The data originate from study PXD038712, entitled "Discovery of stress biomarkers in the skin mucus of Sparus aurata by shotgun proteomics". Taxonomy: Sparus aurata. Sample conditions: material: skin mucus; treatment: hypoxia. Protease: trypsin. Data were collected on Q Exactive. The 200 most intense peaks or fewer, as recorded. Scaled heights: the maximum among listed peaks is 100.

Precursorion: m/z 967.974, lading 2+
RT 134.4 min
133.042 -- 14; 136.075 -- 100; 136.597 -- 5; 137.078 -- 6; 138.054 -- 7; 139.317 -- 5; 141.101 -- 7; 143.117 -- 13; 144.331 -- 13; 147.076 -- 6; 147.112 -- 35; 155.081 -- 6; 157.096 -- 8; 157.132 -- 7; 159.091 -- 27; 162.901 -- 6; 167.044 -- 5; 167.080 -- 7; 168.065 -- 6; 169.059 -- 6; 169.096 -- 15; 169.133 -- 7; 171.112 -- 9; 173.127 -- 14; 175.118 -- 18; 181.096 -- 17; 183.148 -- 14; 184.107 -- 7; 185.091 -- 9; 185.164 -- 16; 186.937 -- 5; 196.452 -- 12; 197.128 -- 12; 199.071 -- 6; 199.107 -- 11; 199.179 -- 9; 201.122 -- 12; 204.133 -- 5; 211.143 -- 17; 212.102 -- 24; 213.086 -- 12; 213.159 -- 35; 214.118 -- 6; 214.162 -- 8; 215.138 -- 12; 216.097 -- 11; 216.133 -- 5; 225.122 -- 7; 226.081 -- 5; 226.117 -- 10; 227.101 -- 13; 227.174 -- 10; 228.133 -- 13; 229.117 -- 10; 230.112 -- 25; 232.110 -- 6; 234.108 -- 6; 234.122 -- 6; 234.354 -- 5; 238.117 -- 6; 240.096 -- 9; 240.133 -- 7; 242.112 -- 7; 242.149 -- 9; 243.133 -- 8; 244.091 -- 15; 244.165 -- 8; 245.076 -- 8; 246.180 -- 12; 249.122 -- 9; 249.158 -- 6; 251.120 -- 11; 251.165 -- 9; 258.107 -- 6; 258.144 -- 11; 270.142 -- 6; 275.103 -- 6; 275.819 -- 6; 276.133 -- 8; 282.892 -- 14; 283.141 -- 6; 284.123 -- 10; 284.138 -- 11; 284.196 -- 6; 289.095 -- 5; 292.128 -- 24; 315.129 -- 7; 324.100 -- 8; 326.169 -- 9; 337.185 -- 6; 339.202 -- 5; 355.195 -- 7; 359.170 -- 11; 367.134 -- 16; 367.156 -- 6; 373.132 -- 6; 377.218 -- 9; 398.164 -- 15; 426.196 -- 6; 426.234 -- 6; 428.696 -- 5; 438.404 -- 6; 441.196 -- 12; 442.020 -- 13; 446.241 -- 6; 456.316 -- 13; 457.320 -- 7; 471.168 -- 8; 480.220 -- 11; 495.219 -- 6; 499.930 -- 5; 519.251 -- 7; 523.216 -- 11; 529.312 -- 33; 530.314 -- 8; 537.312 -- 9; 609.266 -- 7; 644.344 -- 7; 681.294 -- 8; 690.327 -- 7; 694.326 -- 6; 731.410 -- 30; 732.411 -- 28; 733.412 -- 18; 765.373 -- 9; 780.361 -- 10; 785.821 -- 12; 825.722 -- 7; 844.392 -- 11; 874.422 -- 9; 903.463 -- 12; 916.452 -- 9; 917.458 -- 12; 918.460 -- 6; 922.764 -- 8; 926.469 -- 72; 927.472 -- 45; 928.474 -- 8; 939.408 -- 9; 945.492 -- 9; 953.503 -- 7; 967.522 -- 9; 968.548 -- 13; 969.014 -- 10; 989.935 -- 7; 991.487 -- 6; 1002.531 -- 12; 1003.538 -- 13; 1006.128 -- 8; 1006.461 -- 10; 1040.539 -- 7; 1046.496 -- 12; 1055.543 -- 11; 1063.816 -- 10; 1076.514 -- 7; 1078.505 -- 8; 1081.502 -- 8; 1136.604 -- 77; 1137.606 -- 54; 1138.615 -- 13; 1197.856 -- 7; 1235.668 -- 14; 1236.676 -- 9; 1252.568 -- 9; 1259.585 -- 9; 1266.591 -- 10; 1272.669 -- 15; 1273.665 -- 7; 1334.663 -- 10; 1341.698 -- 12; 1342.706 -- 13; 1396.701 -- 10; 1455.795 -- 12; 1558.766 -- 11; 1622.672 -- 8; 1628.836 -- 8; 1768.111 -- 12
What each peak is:
ion	m/z
imm C(cam)	133.042
imm Y	136.075
imm Y M+1	137.078
y1	147.112
imm W	159.091
b2-H2O	212.102
b2-NH3	213.086
b2	230.112
y2	246.180
PGE internal	284.123
b3-H2O	359.170
PGEN internal	398.164
FYC[+57.0215] internal	471.168
PGENP internal	495.219
b4-NH3	523.216
y4	529.312
y4 M+1	530.314
PGENPW internal	681.294
y8	926.469
y8 M+1	927.472
y8 M+2	928.474
y10	1136.604
y10 M+1	1137.606
y10 M+2	1138.615
y11	1235.668
y11 M+1	1236.676
y13	1558.766
Sequence: QTFYC[+57.0215]VPIPGENPWVK, almost certain, 99%
Elemental formula: C91H131N21O24S | Monoisotopic mass: 1933.9397 Da | Matched intensity: 32% | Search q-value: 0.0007 | Source protein: Mini-chromosome maintenance complex-binding protein (MCMBP, A0A671XU65)
Apparently also in the isolation window: YQIEVNRVPAGNWVLIEGC[+57.0215]DQPIVK (3+, m/z 966.51): b2 292.128, y4 456.316, b7 903.463, y8 916.452, b8 1002.531